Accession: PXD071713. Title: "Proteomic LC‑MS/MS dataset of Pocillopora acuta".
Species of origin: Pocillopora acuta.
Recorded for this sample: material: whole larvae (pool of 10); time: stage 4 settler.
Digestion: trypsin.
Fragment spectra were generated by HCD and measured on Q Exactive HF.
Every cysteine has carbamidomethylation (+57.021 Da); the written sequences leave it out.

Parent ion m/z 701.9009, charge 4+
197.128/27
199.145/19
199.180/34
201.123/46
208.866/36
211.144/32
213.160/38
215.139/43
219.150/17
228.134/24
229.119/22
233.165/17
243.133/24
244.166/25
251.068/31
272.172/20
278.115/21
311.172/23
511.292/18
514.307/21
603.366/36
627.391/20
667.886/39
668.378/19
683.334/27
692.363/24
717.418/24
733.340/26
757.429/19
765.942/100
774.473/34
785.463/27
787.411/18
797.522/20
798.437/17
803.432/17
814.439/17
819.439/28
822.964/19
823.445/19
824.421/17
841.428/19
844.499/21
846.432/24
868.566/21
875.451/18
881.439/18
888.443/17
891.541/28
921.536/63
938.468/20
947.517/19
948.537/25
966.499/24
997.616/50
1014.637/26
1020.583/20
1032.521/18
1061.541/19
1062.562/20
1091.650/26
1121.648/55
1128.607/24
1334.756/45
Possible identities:
  VIFKPLVAEYNPVGGVTVFFLNRPK: 99%
Modifications: none | Calculated monoisotopic mass: 2803.5789 Da | Mass error: -1.6 ppm | Explained intensity: 38% | Bond coverage: 15 of 24 | Neutral mass: 2803.574 Da | Order taken from the database: V1-I2, F3-V7, G14-V16, N22-R23, P24-K25
Peaks accounted for:
| m/z | ion |
|---|---|
| 244.166 | y2 +PK |
| 514.307 | y4 +NR |
| 627.391 | y5 +L |
| 774.473 | y6 +F |
| 921.536 | y7 +F |
| 1020.583 | y8 +V |
| 1121.648 | y9 +T |
| 1334.756 | y12 +GGV |
| 667.886 | y12++ |
| 717.418 | y13++ +V |
| 765.942 | y14++ +P |
| 822.964 | y15++ +N |
| 213.160 | b2 +VI |
| 797.522 | b7 |
| 868.566 | b8 +A |
| 997.616 | b9 +E |
| 757.429 | y6-NH3 |
| 814.439 | y15-NH3++ |
| 311.172 | int. NPV |